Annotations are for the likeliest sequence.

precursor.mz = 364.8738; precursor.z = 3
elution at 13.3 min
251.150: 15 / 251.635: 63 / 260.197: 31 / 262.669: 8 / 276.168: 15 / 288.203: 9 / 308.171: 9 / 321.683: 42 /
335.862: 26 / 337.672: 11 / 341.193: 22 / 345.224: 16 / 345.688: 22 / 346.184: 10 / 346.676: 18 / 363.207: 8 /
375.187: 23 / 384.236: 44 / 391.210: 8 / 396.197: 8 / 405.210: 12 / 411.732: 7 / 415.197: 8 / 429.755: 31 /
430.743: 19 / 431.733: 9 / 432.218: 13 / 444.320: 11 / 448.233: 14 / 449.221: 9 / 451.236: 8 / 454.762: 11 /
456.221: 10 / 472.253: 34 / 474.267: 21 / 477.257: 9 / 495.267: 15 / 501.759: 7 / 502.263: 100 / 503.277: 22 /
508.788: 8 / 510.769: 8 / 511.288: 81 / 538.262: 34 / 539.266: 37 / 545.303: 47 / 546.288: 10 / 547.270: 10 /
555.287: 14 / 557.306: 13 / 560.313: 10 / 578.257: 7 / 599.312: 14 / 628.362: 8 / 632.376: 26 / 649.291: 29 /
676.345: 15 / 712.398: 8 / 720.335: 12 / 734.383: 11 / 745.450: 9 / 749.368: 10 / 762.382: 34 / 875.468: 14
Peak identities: 632.376 = y5 | 745.450 = y6 +L | 454.762 = y7 2+ +Y | 335.862 = y8 3+ +P | 308.171 = y5-NH3 2+
Interpretation: SPYLTEVRK, probability 0.90
Mods: none
Monoisotopic mass: 1091.5975 Da
Share of listed intensity explained: 6%
Bonds covered: 4 of 8
From protein: Cytochrome c (MXAN_6078, Q1CZG0)
Location: 99-107
Precursor neutral mass: 1091.600 Da
Order not fixed by the main ion series: T5-K9
Likely co-fragmented peptide: NKPHVNIGTIGHVDHGK (5+), giving 341.193 = y3 | 456.221 = y4 | 477.257 = b4 | 555.287 = y5 | 749.368 = y7

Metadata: Sample: Myxococcus xanthus DK 1622. Experimental condition: strain: DK1622 background; material: cells. Proteins were digested with trypsin. Data were collected with HCD fragmentation on Orbitrap Exploris 480.